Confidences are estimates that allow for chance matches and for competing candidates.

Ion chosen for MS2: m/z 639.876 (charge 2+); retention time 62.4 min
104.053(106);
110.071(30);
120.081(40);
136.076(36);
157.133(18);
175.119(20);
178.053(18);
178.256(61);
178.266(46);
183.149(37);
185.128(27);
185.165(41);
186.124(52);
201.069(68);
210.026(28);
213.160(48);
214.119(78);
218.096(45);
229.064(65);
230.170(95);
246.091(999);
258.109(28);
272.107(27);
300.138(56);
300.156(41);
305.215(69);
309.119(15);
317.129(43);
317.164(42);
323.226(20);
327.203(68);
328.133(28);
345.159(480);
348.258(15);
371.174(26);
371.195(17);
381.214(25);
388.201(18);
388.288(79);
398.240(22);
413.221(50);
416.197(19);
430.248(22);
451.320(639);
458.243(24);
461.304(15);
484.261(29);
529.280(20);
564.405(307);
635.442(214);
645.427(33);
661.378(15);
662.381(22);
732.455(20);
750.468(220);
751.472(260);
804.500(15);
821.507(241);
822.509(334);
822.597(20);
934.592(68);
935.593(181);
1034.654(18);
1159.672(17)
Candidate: MNVLADALK(+304.21)
Estimated probability: 0.99
Mods: a TMTpro tag on K9
Molecular formula: C50[13C]7H100N12[15N]2O16S
Intensity explained: 69%
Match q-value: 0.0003
Source protein: Small ribosomal subunit protein uS8 (Rps15a, P62245)
Peak labels: 104.053 M immonium, 157.133 int. LA-CO, 185.128 int. LA, 185.165 int. VL-CO, 186.124 int. NV-CO, 213.160 int. VL, 214.119 int. NV, 218.096 a2+, 229.064 b2-NH3+, 246.091 b2+, 258.109 int. ADA, 300.156 int. LAD, 305.215 cleaved tag, 317.164 a3+, 327.203 int. NVL, 328.133 b3-NH3+, 345.159 b3+, 371.195 int. LADA, 398.240 int. NVLA, 430.248 a4+, 451.320 y1+, 458.243 b4+, 529.280 b5+, 564.405 y2+, 635.442 y3+, 732.455 y4-H2O+, 750.468 y4+, 821.507 y5+, 934.592 y6+

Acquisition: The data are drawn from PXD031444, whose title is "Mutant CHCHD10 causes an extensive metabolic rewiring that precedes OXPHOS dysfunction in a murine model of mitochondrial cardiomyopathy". The sample was prepared from Mus musculus. Sample details: material: heart. Digestion: trypsin. MS/MS on Orbitrap Fusion Lumos, fragmentation by HCD.